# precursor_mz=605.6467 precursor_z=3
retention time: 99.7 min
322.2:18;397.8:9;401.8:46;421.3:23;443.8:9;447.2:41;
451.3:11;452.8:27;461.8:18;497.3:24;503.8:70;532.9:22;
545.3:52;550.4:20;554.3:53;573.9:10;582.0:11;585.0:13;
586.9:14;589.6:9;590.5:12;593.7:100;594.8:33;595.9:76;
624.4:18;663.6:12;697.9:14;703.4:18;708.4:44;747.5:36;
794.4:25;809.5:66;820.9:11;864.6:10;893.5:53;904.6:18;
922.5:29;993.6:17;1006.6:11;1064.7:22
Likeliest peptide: [TMTpro]-DVDC[Carbamidomethyl]VLTTGEVFR [near certain]
Formula: C72[13C]7H128N18[15N]2O26S
Protein: Cytosolic iron-sulfur assembly component 3 (CIAO3, Q9H6Q4)
Location: 267-279
Species: Homo sapiens
Neutral mass: 1813.918 Da
Order taken from the database: D1-C4, T8-G9
Identified fragments:
| m/z | ion |
|---|---|
| 322.2 | y2 |
| 421.3 | y3 |
| 452.8 | y8-H2O 2+ |
| 461.8 | y8 2+ |
| 503.8 | b6 2+ |
| 545.3 | b7-H2O 2+ |
| 550.4 | y4 |
| 554.3 | b7 2+ |
| 595.9 | b8-H2O 2+ |
| 624.4 | b9-H2O 2+ |
| 697.9 | b10 2+ |
| 708.4 | y6 |
| 747.5 | b11 2+ |
| 794.4 | b4 |
| 809.5 | y7 |
| 820.9 | b12 2+ |
| 893.5 | b5 |
| 904.6 | y8-H2O |
| 922.5 | y8 |
| 1006.6 | b6 |

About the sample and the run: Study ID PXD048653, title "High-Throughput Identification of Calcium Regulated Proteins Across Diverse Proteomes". The sample analysed here came from Homo sapiens. Conditions of this sample: strain: HEK293T; material: cell lysate, soluble fraction after heating; treatment: thermal gradient 42-62 °C (PISA); fraction: 2. The proteins underwent trypsin digestion. The instrument in this experiment was Orbitrap Eclipse; ions were fragmented by CID. Fragments were measured at unit resolution, so match them within 0.5 m/z.